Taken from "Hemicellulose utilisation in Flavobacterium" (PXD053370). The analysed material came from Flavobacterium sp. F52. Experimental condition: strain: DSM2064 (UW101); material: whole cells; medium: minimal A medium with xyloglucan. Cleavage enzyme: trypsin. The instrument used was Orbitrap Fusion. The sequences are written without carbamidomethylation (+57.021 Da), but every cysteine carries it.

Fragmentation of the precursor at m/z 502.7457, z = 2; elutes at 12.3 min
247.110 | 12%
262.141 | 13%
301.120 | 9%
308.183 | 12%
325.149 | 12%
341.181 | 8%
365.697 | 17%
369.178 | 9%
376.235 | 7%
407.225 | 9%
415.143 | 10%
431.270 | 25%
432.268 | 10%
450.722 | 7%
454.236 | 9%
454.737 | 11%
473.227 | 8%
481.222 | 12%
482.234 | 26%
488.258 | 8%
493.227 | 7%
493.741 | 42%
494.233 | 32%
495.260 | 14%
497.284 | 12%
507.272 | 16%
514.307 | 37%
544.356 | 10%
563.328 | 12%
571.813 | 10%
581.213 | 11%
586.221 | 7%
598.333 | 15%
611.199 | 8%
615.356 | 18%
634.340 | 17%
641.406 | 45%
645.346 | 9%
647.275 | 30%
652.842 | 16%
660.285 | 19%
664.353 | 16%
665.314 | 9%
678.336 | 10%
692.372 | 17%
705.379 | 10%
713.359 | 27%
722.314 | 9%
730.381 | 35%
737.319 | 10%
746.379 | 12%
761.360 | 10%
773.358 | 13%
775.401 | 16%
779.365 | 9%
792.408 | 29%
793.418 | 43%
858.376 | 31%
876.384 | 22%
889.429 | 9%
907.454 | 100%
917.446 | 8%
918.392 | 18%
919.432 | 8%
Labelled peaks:
  247.110 a2
  308.183 y5++
  341.181 y3-NH3
  365.697 y6++
  493.741 prec-H2O++
  494.233 prec-NH3++
  497.284 y4-NH3
  514.307 y4
  598.333 y5-NH3
  615.356 y5
  647.275 b5
  713.359 y6-NH3
  730.381 y6
  858.376 b7
Likeliest peptide: [Gln->pyro-Glu]-QYDTRPNK
Confidence: very likely, 90%
Competing matches: none found
Modifications: cyclisation to pyroglutamate on the N-terminus | Error: +4.5 ppm | Bonds covered: 5 of 7 | Order taken from the database: Q1-Y2, P6-N7